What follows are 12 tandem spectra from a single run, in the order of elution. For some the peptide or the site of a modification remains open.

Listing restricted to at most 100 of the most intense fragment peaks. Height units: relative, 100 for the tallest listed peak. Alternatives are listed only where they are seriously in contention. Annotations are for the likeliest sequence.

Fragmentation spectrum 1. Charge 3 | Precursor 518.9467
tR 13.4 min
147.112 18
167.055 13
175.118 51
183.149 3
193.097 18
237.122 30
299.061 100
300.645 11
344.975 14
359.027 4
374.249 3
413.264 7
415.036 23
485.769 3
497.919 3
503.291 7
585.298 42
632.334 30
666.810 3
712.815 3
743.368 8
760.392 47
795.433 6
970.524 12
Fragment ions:
y1: 175.118
y3: 374.249
y8²⁺: 485.769
y4: 503.291
b5: 585.298
y5: 632.334
y6-NH3: 743.368
y6: 760.392
b7: 795.433
y8: 970.524
Interpretation: KQAQEPIQEEAKR
ID confidence: 99%

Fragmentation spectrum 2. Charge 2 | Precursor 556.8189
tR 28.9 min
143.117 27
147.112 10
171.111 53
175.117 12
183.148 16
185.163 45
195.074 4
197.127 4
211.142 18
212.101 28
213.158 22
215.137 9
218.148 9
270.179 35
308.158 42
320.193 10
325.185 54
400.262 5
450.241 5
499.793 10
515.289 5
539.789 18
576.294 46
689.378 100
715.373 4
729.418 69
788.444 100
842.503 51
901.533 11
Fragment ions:
y1: 147.112
PL-CO internal: 183.148
LV-CO internal: 185.163
b2-NH3: 195.074
IT-H2O internal: 197.127
PL internal: 211.142
b2: 212.101
LV internal: 213.158
IT internal: 215.137
y2: 218.148
b3-NH3: 308.158
b3: 325.185
y9²⁺: 499.793
y5: 576.294
y6: 689.378
y7: 788.444
y8: 901.533
Interpretation: NPLVITQEAK
ID confidence: 99%

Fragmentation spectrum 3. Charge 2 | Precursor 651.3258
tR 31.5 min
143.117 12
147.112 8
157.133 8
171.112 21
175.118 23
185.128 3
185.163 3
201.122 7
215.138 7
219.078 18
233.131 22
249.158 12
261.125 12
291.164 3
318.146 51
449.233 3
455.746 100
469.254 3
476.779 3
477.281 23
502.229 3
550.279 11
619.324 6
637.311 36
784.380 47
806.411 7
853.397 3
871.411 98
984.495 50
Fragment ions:
a2: 143.117
y1: 147.112
b2: 171.112
LS internal: 201.122
AM[Oxidation] internal: 219.078
M[Oxidation]L-CO internal: 233.131
M[Oxidation]L internal: 261.125
y3: 291.164
b3: 318.146
y5: 449.233
y6: 550.279
prec-CH4SO²⁺: 619.324
y7: 637.311
y8: 784.380
y9: 871.411
y10: 984.495
Interpretation: VAM[Oxidation]LSFSTGTSGK
ID confidence: 99%

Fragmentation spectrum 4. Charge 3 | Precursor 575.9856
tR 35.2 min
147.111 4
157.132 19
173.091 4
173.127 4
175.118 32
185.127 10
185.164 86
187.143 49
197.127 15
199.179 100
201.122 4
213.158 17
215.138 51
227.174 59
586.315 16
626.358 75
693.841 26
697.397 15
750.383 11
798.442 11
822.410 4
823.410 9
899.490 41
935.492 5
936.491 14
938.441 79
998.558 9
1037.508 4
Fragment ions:
TA internal: 173.091
VT-CO internal: 173.127
y1: 175.118
a2: 199.179
VT internal: 201.122
b2: 227.174
y5: 626.358
y13²⁺: 693.841
y6: 697.397
y14²⁺: 750.383
y7: 798.442
y8: 899.490
y9: 998.558
Interpretation: ILIGDTDVTTAPPKER
ID confidence: 99%

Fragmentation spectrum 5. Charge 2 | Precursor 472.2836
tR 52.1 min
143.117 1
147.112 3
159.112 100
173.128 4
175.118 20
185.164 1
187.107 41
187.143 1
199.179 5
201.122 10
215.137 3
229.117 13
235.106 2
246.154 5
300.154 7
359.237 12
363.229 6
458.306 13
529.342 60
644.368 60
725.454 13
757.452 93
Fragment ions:
a2: 159.112
y1: 175.118
b2: 187.107
LD-CO internal: 201.122
LD internal: 229.117
y2: 246.154
LDA internal: 300.154
y3: 359.237
y4: 458.306
y5: 529.342
y6: 644.368
y7: 757.452
Interpretation: SVLDAVLAR
ID confidence: 99%

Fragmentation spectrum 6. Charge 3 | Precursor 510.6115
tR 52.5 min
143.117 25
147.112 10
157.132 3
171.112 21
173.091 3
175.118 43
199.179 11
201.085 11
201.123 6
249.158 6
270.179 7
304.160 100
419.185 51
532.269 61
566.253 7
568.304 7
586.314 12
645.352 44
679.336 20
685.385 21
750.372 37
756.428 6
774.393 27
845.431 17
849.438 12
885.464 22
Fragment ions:
VA-CO internal: 143.117
VA internal: 171.112
AE-CO internal: 173.091
y1: 175.118
AE internal: 201.085
y2: 304.160
y4: 532.269
b6-H2O: 568.304
b6: 586.314
y5: 645.352
b7: 685.385
y6: 774.393
y7: 845.431
b9: 885.464
Interpretation: AKIDASVAELVEER
ID confidence: 99%

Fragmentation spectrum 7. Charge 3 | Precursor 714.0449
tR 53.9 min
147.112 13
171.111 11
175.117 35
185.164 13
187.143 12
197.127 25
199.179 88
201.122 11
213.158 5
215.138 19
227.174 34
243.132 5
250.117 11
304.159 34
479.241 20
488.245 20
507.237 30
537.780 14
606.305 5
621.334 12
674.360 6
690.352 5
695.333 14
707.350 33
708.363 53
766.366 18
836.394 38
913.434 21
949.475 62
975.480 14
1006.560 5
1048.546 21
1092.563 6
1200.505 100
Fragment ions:
y1: 147.112
VI-CO internal: 185.164
TV internal: 201.122
VI internal: 213.158
IE-CO internal: 215.138
IE internal: 243.132
b10-H2O²⁺: 488.245
y5: 507.237
b11-H2O²⁺: 537.780
y6: 606.305
b6: 621.334
b7-H2O: 690.352
y7: 707.350
b7: 708.363
y8: 836.394
y9: 949.475
b10-H2O: 975.480
y10: 1048.546
b11: 1092.563
Interpretation: AHVVDVSPTSVVIETVGSESK
ID confidence: 90%

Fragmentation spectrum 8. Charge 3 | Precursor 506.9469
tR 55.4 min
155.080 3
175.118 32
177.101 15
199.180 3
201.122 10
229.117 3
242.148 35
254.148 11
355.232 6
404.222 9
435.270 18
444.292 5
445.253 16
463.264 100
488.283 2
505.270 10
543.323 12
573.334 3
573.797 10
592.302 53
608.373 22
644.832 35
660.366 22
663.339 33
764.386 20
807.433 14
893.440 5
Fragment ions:
PG internal: 155.080
y1: 175.118
b2: 242.148
PGV internal: 254.148
b3: 355.232
y3: 404.222
y4: 505.270
y11-H2O²⁺: 573.797
y5: 592.302
b6: 608.373
y6: 663.339
y7: 764.386
y8-H2O: 893.440
Interpretation: IQLPGVFTASTTQR
ID confidence: 99%

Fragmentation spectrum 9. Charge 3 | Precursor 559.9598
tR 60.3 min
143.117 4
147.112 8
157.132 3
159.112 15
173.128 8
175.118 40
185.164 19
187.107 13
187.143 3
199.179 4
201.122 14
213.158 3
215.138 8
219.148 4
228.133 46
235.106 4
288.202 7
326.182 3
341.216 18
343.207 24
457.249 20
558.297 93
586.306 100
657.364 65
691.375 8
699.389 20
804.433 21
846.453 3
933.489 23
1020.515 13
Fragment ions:
VT-CO internal: 173.128
y1: 175.118
IV-CO internal: 185.164
VT internal: 201.122
IV internal: 213.158
b2: 228.133
y3-NH3: 326.182
b3: 341.216
y3: 343.207
y4: 457.249
y5: 558.297
y6: 657.364
y7: 804.433
y8-H2O: 933.489
Interpretation: VQIVGDDFFVTNPAR
ID confidence: 99%

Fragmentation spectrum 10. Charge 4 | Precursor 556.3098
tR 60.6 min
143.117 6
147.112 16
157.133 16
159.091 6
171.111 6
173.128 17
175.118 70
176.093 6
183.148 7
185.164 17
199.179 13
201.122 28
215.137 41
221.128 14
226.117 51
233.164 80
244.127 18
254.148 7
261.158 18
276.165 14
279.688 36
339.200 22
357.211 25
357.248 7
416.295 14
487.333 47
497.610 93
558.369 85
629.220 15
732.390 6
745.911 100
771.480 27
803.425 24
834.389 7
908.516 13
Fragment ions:
VA-CO internal: 143.117
Imm-W: 159.091
VA internal: 171.111
y1: 175.118
b2-H2O: 226.117
LF-CO internal: 233.164
b2: 244.127
LF internal: 261.158
y5²⁺: 279.688
b3-H2O: 339.200
b3: 357.211
y3: 416.295
y4: 487.333
y14³⁺: 497.610
y5: 558.369
b6: 732.390
y14²⁺: 745.911
y8: 771.480
y15²⁺: 803.425
Interpretation: DKLFIDPGHLEWGGVAALKR
ID confidence: 45%
Could also be: DKLFLDPGHLEWGGVAALKR, probability 45%

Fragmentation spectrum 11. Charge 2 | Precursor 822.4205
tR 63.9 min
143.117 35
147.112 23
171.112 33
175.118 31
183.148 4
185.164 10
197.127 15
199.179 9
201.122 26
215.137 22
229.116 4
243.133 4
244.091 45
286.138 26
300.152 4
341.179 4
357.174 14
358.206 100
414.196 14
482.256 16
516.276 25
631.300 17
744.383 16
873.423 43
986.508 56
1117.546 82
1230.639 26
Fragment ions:
a2: 143.117
y1: 147.112
b2: 171.112
LD-CO internal: 201.122
IE-CO internal: 215.137
LD internal: 229.116
IE internal: 243.133
DQ internal: 244.091
b3: 286.138
y3-NH3: 341.179
LDQ internal: 357.174
y3: 358.206
b4: 414.196
y5: 516.276
y6: 631.300
y7: 744.383
y8: 873.423
y9: 986.508
y10: 1117.546
y11: 1230.639
Interpretation: GLDQLMIELDGTPNK
ID confidence: 99%

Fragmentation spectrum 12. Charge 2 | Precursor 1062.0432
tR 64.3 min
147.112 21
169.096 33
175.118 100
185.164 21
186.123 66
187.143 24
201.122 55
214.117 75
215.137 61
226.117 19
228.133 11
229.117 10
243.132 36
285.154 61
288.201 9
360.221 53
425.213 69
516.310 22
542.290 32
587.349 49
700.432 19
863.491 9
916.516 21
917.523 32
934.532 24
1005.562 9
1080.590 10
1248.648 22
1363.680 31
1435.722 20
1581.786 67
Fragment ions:
y1: 147.112
a2: 186.123
y2-NH3: 201.122
b2: 214.117
AGV internal: 228.133
b3: 285.154
y4: 360.221
b5-H2O: 425.213
y6: 516.310
b6: 542.290
y7: 587.349
y8: 700.432
y9: 863.491
y10: 934.532
y11: 1005.562
y13: 1248.648
y14: 1363.680
y16: 1581.786
Interpretation: NVASAVFADNEAAYLAGVAAAK
ID confidence: 99%

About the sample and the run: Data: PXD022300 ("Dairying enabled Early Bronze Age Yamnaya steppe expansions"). The proteins were cleaved with trypsin. MS/MS acquired on Q Exactive HF.